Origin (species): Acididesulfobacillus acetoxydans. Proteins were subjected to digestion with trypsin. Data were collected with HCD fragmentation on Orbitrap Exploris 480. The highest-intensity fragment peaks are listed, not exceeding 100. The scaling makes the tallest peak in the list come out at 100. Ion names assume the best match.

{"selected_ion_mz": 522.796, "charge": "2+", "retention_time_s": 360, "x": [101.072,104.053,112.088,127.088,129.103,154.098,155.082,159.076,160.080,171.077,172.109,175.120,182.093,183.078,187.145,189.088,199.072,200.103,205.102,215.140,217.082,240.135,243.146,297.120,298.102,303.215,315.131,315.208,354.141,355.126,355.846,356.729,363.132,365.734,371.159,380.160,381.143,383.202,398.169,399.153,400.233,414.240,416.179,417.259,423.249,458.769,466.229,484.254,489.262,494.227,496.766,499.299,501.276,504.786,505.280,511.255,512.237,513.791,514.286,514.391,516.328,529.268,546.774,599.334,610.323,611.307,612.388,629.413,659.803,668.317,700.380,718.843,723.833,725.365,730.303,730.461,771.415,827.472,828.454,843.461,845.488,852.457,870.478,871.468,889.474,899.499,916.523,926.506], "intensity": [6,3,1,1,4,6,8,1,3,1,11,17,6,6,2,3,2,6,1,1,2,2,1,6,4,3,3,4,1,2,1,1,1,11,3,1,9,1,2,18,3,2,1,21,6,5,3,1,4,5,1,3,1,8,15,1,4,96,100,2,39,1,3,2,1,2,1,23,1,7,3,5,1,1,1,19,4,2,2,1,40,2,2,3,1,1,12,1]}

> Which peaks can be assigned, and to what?
y1 +R at 175.120 | y2 +K at 303.215 | y3 +N at 417.259 | y4 +V at 516.328 | y5 +L at 629.413 | y5^2 at 315.208 | y6 +T at 730.461 | y6^2 at 365.734 | y7 +D at 845.488 | y7^2 at 423.249 | y8 +A at 916.523 | y8^2 at 458.769 | b2 +QA at 200.103 | b3 +D at 315.131 | b4 +T at 416.179 | b5 +L at 529.268 | b8 +VNK at 870.478 | y3-NH3 at 400.233 | y4-NH3 at 499.299 | y5-NH3 at 612.388 | y6-H2O^2 at 356.729 | y7-H2O at 827.472 | y7-NH3 at 828.454 | y7-H2O^2 at 414.240 | y8-NH3 at 899.499 | b2-H2O at 182.093 | b2-NH3 at 183.078 | b3-H2O at 297.120 | b3-NH3 at 298.102 | b4-H2O at 398.169 | b4-NH3 at 399.153 | b5-H2O at 511.255 | b5-NH3 at 512.237 | b6-H2O at 610.323 | b6-NH3 at 611.307 | b8-H2O at 852.457 | a1 at 101.072 | a2 at 172.109 | parent-H2O^2 at 513.791 | parent-NH3^2 at 514.286 | int(TL-CO) at 187.145 | int(DT-CO) at 189.088 | int(DT-H2O) at 199.072 | int(TL) at 215.140 | int(DT) at 217.082 | int(NK) at 243.146 | immonium R-NH3 at 112.088

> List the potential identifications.
1. QADTLVNKR - 0.99

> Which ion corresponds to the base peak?
Assignment for m/z 514.286: parent-NH3^2, i.e. the whole peptide after loss of ammonia.

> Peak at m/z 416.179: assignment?
Assignment for m/z 416.179: b4, i.e. the first 4 residues (QADT), charge 1+.

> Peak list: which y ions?
y1, y2, y3, y4, y5, y6, y7 and y8.

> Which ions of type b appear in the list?
b2, b3, b4, b5 and b8.